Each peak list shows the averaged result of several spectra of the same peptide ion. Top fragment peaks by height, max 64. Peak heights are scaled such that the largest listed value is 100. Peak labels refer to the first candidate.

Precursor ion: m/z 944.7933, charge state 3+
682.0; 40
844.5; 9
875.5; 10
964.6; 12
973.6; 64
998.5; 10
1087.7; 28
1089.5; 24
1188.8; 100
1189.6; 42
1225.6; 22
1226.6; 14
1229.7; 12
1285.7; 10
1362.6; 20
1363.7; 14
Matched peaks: y11++ or y17-H2O+++ = 682.0, y7 = 844.5, y16-H2O++ = 964.6, y8 or y16++ = 973.6, y18++ = 1087.7, y20++ = 1188.8, y10 = 1225.6, y10 M+1 = 1226.6, y22-H2O++ = 1285.7, y11 = 1362.6, y11 M+1 = 1363.7
Peptide: LMIVSDLDHTMVDHHDEENLSLLR
Certainty: 90%
Modifications: none
Theoretical neutral mass: 2831.3582 Da
Protein: Sucrose-phosphatase 1 (SPP1, Q9FQ11)

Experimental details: This one is from Zea mays. Fragmentation | HCD. The fragment scans are low resolution (about ±0.5 m/z).